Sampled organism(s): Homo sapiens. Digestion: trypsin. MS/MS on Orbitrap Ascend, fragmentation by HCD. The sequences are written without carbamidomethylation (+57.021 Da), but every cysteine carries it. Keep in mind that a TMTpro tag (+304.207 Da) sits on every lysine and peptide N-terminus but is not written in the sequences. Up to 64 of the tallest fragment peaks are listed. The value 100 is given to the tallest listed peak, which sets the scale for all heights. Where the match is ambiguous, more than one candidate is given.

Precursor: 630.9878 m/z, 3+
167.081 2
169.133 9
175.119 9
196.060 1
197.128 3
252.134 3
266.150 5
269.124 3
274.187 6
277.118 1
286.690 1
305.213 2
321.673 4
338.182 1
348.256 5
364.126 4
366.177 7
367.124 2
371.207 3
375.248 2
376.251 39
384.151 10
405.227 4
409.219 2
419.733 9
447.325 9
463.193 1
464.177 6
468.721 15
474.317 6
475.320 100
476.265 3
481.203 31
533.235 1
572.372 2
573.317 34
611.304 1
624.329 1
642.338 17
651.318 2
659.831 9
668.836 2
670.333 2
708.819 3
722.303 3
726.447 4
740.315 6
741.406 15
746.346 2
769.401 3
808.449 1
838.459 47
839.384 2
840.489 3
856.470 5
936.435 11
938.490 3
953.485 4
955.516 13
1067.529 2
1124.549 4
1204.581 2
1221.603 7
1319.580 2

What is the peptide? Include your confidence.
AVPPGNDPVS(+79.97)PAMVR (0.99)

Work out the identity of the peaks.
[(175.119, "y1"), (274.187, "y2"), (405.227, "y3"), (476.265, "y4"), (573.317, "y5"), (740.315, "y6"), (839.384, "y7"), (936.435, "y8"), (468.721, "y8++"), (1319.580, "y12"), (708.819, "y13++"), (376.251, "b1"), (475.320, "b2"), (572.372, "b3"), (726.447, "b5"), (840.489, "b6"), (955.516, "b7"), (642.338, "y6-H3PO4"), (722.303, "y6-H2O"), (321.673, "y6-H3PO4++"), (741.406, "y7-H3PO4"), (371.207, "y7-H3PO4++"), (838.459, "y8-H3PO4"), (419.733, "y8-H3PO4++"), (953.485, "y9-H3PO4"), (1067.529, "y10-H3PO4"), (1124.549, "y11-H3PO4"), (1221.603, "y12-H3PO4"), (611.304, "y12-H3PO4++"), (659.831, "y13-H3PO4++"), (938.490, "b7-NH3"), (348.256, "a1"), (447.325, "a2"), (169.133, "int VP-CO"), (197.128, "int VP"), (252.134, "int PPG"), (269.124, "int PGN"), (364.126, "int PVS(+79.97)"), (366.177, "int PPGN"), (384.151, "int PGND"), (481.203, "int PPGND"), (305.213, "intact tag")]